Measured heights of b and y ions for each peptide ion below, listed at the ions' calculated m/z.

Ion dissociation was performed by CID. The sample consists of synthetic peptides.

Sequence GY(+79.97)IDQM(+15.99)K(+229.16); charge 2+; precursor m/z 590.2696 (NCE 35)
<pre>
(301.058 669) <b2>
(376.276 869) <y1>
(383.702 40) <y4(2+)>
(414.142 500) <b3>
(440.244 589) <y5(2+)>
(523.311 799) <y2>
(529.169 519) <b4>
(561.759 240) <y6(2+)>
(651.370 559) <y3>
(657.228 370) <b5>
(766.397 999) <y4>
(804.263 440) <b6>
(879.481 330) <y5>
</pre>

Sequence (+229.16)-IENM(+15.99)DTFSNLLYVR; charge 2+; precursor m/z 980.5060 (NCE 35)
<pre>
(472.297 10) <b2>
(848.402 20) <b5>
(949.450 999) <b6>
(1112.610 40) <y9>
</pre>

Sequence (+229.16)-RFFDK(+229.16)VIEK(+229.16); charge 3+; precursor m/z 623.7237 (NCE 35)
<pre>
(359.239 10) <y4(2+)>
(376.276 200) <y1>
(386.271 50) <b1>
(398.221 170) <b4(2+)>
(505.318 90) <y2>
(533.340 10) <b2>
(537.868 999) <y5(2+)>
(576.850 140) <b5(2+)>
(595.381 310) <y6(2+)>
(626.384 30) <b6(2+)>
(668.916 70) <y7(2+)>
(680.408 10) <b3>
(682.926 100) <b7(2+)>
(717.471 60) <y4>
(742.450 180) <y8(2+)>
(747.448 160) <b8(2+)>
(795.435 599) <b4>
(1074.729 60) <y5>
</pre>